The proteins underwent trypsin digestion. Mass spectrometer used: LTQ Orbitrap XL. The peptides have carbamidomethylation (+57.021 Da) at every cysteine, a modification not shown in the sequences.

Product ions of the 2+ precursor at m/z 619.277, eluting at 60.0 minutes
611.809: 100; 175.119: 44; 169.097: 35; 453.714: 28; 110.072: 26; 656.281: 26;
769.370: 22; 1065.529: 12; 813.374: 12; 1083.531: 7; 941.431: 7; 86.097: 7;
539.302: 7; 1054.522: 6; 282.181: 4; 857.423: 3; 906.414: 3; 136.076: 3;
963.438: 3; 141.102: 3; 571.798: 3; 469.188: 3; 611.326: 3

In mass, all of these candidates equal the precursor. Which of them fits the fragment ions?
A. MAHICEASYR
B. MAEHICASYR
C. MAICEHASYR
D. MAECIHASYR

Choice B, MAEHICASYR.

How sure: fairly confident, 90%
Fragment ions:
m/z 86.097: imm L/I
m/z 110.072: imm H
m/z 136.076: imm Y
m/z 175.119: y1
m/z 453.714: y7²⁺
m/z 469.188: b4
m/z 656.281: y5
m/z 769.370: y6
m/z 906.414: y7